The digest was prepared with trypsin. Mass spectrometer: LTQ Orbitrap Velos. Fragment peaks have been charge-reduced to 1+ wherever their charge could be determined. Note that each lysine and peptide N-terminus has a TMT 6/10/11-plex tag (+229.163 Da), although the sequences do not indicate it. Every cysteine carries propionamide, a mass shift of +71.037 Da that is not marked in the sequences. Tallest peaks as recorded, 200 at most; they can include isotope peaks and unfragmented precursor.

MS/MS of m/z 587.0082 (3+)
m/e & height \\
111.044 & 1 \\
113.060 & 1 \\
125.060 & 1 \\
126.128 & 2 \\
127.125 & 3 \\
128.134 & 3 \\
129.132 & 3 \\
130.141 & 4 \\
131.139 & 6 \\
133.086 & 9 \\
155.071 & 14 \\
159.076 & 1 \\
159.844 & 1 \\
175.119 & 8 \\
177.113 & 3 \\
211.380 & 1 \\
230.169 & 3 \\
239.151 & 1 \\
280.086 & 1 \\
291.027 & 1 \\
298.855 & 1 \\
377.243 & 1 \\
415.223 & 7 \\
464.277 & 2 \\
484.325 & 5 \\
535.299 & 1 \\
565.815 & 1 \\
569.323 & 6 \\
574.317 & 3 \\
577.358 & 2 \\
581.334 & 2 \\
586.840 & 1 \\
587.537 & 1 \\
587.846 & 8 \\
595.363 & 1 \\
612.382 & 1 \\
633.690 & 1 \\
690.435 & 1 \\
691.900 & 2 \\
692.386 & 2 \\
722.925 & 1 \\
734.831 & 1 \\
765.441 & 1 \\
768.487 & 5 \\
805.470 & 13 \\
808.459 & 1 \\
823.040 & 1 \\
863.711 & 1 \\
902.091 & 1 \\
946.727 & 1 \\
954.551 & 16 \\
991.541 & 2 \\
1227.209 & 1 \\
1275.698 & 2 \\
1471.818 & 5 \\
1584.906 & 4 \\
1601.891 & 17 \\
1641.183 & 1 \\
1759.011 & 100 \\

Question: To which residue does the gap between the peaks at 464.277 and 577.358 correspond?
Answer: The peaks are 113.081 apart, matching leucine or isoleucine (L/I) with residue mass 113.084.

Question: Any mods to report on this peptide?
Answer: None.

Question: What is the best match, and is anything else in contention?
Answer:
#1 FSILDADRQPVLR	0.99

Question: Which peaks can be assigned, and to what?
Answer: y1 (175.119); y4 (484.325); y5 (612.382); y6 (768.487); y8 (954.551); y9++ (535.299); y12++ (691.900); b1 (377.243); b2 (464.277); b3 (577.358); b4 (690.435); b5 (805.470); b7 (991.541); b8++ (574.317); b9 (1275.698); b11 (1471.818); b12 (1584.906); y5-NH3 (595.363); b8-NH3++ (565.815); p-NH3+++ (581.334); p (1759.011); whole tag (230.169); reporter ion (126.128); reporter ion (127.125); reporter ion (128.134); reporter ion (129.132); reporter ion (130.141); reporter ion (131.139)

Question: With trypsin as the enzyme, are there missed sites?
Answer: Total missed: 1 (after R8).

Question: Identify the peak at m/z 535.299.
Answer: The peak at m/z 535.299 is assigned to y9++, which represents the last 9 residues (DADRQPVLR), charge 2+.